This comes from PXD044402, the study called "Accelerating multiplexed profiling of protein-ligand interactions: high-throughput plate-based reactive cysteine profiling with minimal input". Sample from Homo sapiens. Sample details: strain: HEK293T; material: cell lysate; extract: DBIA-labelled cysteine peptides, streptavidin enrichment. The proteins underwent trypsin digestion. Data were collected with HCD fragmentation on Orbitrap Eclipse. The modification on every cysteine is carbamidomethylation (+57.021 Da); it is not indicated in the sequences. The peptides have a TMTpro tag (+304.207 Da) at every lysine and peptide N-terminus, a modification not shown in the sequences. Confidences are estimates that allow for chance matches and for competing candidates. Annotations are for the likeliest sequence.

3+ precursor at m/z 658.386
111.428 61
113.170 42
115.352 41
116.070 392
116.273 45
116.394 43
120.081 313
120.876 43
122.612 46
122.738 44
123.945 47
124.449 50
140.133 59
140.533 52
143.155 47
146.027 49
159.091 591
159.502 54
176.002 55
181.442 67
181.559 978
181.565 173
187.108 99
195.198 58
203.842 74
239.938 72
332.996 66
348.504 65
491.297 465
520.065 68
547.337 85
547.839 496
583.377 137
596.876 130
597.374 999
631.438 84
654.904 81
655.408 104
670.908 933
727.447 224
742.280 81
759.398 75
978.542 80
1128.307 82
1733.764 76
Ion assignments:
mz,ion
116.070,y1
120.081,immonium F
159.091,immonium W
187.108,y2
491.297,b3 2+
547.839,b4 2+
597.374,b5 2+
670.908,b6 2+
727.447,b7 2+
Suggested sequence: KEDLVFIFWAP
P(correct): 99%
Lower-ranked matches: -
Monoisotopic mass: 1972.1319 Da
Termini: one end was not made by the enzyme
Residues whose order the peaks leave open: K1-D3, F8-W9